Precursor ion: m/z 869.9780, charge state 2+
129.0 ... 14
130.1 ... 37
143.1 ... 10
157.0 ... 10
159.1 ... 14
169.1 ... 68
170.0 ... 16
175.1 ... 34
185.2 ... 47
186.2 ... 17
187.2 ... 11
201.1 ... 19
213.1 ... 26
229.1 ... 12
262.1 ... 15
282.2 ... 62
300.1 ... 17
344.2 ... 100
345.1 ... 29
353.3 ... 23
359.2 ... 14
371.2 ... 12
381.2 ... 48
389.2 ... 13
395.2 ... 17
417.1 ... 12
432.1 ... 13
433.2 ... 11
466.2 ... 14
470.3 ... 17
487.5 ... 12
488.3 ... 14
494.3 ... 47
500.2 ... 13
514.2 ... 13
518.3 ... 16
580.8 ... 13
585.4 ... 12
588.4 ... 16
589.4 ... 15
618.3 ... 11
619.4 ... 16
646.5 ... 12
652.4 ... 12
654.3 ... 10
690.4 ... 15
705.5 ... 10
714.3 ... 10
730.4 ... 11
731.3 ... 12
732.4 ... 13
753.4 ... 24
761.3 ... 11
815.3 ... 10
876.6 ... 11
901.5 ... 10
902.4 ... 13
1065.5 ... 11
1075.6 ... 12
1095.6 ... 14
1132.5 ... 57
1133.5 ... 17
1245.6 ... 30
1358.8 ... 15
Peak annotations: 389.2 -> y4; 518.3 -> y5; 690.4 -> y7; 1075.6 -> y10; 1132.5 -> y11; 1245.6 -> y12; 1358.8 -> y13; 169.1 -> b2; 282.2 -> b3; 381.2 -> b4; 494.3 -> b5; 129.0 -> y1-H2O; 130.1 -> y1-NH3; 371.2 -> y4-H2O; 500.2 -> y5-H2O; 353.3 -> a4; 159.1 -> imm(W); 1133.5 -> y11 iso1
Sequences that fit:
1) PAIVLIGAQWGDEGKGK, 99%
Molecular formula: C79H127N21O23
Theoretical neutral mass: 1737.9414 Da
Precursor error: +0.0 ppm
Share of listed intensity explained: 40%
Backbone bonds with an ion: 9 of 16
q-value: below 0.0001
Protein match: Adenylosuccinate synthetase (purA, A0QQH7)
Protein positions: 2-18
Precursor neutral mass: 1737.941 Da
Order taken from the database: P1-A2, A8-W10, G11-D12, G14-K17

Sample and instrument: In terms of species, the sample is from Mycolicibacterium smegmatis. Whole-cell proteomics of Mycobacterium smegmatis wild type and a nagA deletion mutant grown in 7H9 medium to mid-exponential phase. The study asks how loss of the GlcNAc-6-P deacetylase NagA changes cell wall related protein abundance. Sample details: material: whole cells; medium: Middlebrook 7H9; time: mid-exponential phase (OD600 0.8); genotype: nagA deletion mutant. The sample was digested using trypsin. The instrument in this experiment was Orbitrap Fusion. Fragments were measured at unit resolution, so match them within 0.5 m/z.